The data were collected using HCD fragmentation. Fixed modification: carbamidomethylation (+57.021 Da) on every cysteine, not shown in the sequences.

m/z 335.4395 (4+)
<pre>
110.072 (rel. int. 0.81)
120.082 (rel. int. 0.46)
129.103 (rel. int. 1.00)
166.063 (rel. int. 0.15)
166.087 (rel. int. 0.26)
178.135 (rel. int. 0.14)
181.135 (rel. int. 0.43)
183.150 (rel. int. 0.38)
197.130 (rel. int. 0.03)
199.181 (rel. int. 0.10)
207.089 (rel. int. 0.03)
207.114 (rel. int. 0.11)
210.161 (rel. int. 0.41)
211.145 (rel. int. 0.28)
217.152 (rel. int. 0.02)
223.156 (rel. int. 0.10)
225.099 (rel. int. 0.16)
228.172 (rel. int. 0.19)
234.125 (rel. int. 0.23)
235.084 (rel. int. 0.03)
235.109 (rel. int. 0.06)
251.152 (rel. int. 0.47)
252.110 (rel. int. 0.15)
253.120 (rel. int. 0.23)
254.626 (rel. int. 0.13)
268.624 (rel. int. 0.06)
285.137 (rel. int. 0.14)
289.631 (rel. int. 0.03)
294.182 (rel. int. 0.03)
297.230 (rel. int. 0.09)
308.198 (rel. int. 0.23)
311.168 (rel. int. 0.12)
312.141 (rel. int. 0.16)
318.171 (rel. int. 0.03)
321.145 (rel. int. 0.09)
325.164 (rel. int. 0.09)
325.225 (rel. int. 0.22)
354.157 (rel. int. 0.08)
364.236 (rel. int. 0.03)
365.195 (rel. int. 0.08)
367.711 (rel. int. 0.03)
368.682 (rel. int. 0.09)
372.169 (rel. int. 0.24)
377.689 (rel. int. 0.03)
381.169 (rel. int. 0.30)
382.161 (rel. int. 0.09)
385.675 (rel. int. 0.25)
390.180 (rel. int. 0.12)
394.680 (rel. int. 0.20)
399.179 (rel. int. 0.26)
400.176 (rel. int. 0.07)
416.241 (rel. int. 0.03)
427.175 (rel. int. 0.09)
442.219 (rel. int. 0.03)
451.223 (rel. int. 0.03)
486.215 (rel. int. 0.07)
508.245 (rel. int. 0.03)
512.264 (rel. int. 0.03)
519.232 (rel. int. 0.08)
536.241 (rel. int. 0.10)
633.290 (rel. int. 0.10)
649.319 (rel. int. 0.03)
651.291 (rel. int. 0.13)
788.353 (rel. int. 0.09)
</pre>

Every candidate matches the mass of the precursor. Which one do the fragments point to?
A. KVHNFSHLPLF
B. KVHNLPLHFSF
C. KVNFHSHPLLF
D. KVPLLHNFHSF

Best fit: D
Number of matched b and y ions: 2 for A, 3 for B, 2 for C and 9 for D.

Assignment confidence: 99%
What each peak is:
- H immonium, 110.07
- F immonium, 120.08
- y1, 166.09
- internal VP, 197.13
- internal HS-H2O, 207.09
- b2-H2O, 210.16
- b2-NH3, 211.15
- internal LH-CO, 223.16
- internal HS, 225.10
- b2, 228.17
- y2-H2O, 235.11
- internal LH, 251.15
- internal HN, 252.11
- y2, 253.12
- internal FH, 285.14
- a3, 297.23
- b3-NH3, 308.20
- b3, 325.23
- internal LLH, 364.24
- internal LHN, 365.20
- y3-H2O, 372.17
- y6-H2O 2+, 385.68
- y3, 390.18
- y6 2+, 394.68
- internal HNF, 399.18
- y7-H2O 2+, 442.22
- y7 2+, 451.22
- internal NFHS, 486.22
- internal LHNF, 512.26
- internal HNFH, 536.24
- y5, 651.29
- y6, 788.35